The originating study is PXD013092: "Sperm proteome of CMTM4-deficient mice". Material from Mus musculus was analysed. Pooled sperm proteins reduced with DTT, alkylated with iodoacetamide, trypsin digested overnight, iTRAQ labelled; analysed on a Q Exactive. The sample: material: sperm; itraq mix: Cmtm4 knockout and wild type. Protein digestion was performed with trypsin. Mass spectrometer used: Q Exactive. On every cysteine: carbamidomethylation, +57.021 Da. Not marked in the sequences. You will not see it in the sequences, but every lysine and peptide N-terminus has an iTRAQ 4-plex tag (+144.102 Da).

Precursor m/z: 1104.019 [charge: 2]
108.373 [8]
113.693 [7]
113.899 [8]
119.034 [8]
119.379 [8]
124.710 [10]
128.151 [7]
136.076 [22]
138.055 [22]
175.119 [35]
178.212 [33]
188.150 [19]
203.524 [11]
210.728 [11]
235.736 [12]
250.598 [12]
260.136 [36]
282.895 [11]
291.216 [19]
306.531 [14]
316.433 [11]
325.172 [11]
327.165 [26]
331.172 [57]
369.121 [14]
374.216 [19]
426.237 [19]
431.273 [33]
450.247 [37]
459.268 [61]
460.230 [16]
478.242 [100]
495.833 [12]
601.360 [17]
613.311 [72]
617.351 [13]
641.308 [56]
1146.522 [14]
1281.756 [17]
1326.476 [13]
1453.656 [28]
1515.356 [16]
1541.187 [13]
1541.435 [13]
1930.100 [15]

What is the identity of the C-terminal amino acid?
Arginine, symbol R.

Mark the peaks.
136.08 [immonium Y], 175.12 [y1+], 260.14 [b1+], 331.17 [b2+], 374.22 [y3+], 450.25 [a3+], 460.23 [b3-H2O+], 478.24 [b3+], 613.31 [a4+], 641.31 [b4+], 1146.52 [y9+], 1453.66 [y12+]

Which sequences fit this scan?
N[Deamidated]AFYIGSYQQCINEAQR
Estimated confidence: 0.99
Other contenders: none

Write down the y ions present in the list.
y1, y3, y9 and y12.